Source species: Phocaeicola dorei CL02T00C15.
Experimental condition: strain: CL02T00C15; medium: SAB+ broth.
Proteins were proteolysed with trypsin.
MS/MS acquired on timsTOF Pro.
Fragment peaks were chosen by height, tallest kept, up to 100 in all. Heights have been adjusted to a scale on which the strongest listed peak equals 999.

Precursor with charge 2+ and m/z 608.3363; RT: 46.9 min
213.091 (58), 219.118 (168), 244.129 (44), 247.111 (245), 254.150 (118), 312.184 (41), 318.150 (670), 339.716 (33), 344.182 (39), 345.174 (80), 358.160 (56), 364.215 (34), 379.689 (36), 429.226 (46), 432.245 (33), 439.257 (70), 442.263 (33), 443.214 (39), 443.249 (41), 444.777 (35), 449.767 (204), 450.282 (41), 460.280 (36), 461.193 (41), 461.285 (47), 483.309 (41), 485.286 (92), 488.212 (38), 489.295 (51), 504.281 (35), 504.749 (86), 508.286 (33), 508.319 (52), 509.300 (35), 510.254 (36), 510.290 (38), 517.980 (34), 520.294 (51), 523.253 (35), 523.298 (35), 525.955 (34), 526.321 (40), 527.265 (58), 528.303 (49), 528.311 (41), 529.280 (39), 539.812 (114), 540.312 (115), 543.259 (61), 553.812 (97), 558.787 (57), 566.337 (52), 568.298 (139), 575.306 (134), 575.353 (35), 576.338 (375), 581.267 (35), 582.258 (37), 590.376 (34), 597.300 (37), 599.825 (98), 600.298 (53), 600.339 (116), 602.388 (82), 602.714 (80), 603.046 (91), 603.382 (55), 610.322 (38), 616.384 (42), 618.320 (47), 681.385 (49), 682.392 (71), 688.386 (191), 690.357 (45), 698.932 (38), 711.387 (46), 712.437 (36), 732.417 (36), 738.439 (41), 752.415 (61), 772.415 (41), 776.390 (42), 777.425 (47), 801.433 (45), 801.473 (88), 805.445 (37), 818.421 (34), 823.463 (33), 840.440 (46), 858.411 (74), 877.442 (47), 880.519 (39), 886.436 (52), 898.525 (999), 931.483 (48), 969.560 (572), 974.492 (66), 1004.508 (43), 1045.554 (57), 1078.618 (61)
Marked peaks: y8 898.525; b3 318.150; y9 969.560; prec-CH4SO(2+) 576.338; b2 247.111; y8(2+) 449.767; y6 688.386; a2 219.118; internal PILDE 568.298; y5 575.306; b3-CH4SO 254.150; prec-NH3(2+) 599.825; y9(2+) 485.286; y7 801.473; internal PILD 439.257; internal LDE 358.160; internal PILDEL 681.385; y4-NH3 443.249; y8-H2O 880.519; y4 460.280; y4-H2O 442.263
Best candidate: M(ox)VAPILDELAK
Match probability: 99%
Modified residues: oxidation on M1; Chemical formula: C54H94N12O17S; Share of listed intensity explained: 53%; Bonds covered: 6 of 10; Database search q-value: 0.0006; Protein's organism: Phocaeicola dorei; Observed mass: 1214.658 Da; Residues whose order the peaks leave open: M1-V2, E8-K11